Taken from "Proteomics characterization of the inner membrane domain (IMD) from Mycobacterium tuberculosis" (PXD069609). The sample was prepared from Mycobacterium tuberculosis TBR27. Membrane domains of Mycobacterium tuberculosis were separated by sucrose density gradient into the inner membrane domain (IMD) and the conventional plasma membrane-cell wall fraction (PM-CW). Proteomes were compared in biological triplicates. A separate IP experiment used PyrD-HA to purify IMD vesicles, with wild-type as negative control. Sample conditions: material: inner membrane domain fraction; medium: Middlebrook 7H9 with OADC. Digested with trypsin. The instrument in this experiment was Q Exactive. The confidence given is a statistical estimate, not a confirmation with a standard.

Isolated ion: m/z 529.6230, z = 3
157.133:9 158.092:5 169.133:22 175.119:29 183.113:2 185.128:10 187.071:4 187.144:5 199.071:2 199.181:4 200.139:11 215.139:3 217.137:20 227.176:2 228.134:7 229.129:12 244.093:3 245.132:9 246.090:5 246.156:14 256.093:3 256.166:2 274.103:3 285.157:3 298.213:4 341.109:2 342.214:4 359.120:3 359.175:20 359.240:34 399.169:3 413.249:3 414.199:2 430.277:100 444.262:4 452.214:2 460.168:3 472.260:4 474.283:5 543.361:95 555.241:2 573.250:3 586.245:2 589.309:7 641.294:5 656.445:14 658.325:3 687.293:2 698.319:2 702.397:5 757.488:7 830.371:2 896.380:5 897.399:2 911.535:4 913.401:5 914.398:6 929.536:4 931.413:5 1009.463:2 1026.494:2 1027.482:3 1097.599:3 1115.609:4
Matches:
#1 LMNLGEGDTLLAIAR, 99%
Modifications: none
Formula: C68H119N19O22S
Error: -1.6 ppm
Bond coverage: 11 of 14
From protein: DNA gyrase subunit A (gyrA, P9WG47)
Position in protein: 803-817
Measured neutral mass: 1585.847 Da
Residues whose order the peaks leave open: L1-M2, G5-E6, G7-D8
Peaks accounted for:
m/z 157.133: internal LA-CO
m/z 158.092: y1-NH3
m/z 175.119: y1
m/z 185.128: internal LA
m/z 187.071: internal GE
m/z 187.144: internal TL-CO
m/z 199.181: internal LL-CO
m/z 200.139: internal NL-CO
m/z 215.139: internal TL
m/z 217.137: a2
m/z 227.176: internal LL
m/z 228.134: internal NL
m/z 229.129: y2-NH3
m/z 244.093: internal GEG
m/z 245.132: b2
m/z 246.090: internal MN
m/z 246.156: y2
m/z 256.093: internal GDT-H2O
m/z 256.166: internal AIA
m/z 274.103: internal GDT
m/z 285.157: internal NLG
m/z 298.213: internal LLA
m/z 342.214: y3-NH3
m/z 359.120: internal GEGD
m/z 359.175: b3
m/z 359.240: y3
m/z 413.249: y4-NH3
m/z 414.199: internal NLGE
m/z 430.277: y4
m/z 444.262: a4
m/z 472.260: b4
m/z 543.361: y5
m/z 641.294: b6-NH3
m/z 656.445: y6
m/z 658.325: b6
m/z 698.319: b7-NH3
m/z 757.488: y7
m/z 830.371: b8
m/z 911.535: y9-H2O
m/z 913.401: b9-H2O
m/z 914.398: b9-NH3
m/z 929.536: y9
m/z 931.413: b9
m/z 1026.494: b10-H2O
m/z 1027.482: b10-NH3
m/z 1097.599: y11-H2O
m/z 1115.609: y11